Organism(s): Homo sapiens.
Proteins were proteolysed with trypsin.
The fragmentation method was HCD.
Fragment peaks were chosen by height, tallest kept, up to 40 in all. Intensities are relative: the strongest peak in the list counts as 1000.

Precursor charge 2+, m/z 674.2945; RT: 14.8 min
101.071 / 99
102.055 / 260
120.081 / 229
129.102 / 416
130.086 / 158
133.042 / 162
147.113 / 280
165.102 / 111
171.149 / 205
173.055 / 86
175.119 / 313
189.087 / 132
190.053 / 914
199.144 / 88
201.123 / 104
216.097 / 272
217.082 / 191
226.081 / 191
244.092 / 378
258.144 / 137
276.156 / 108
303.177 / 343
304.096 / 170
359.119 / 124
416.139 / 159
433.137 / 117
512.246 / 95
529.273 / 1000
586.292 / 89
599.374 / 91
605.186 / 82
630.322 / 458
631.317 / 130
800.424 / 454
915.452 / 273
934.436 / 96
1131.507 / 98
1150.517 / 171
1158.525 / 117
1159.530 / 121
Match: (+42.01)-M(+15.99)NEDGLTPEQR [almost certain, 99%]
Mods: acetylation on the N-terminus and oxidation on M1
Chemical formula: C53H86N16O23S
Protein match: Visinin-like protein 1 (VSNL1, P62760)
Species: Homo sapiens
Residues whose order the peaks leave open: P8-E9
Peak labels:
- y4, 529.273
- b1, 190.053
- y5, 630.322
- y7, 800.424
- int(NE), 244.092
- y2, 303.177
- y1, 175.119
- y8, 915.452
- int(NE-CO), 216.097
- Imm-E, 102.055
- int(NE-H2O), 226.081
- b2, 304.096
- int(NEDG), 416.139
- int(NED), 359.119
- b3, 433.137
- Imm-Q, 101.071
- y4-NH3, 512.246
- int(DG), 173.055
- b5, 605.186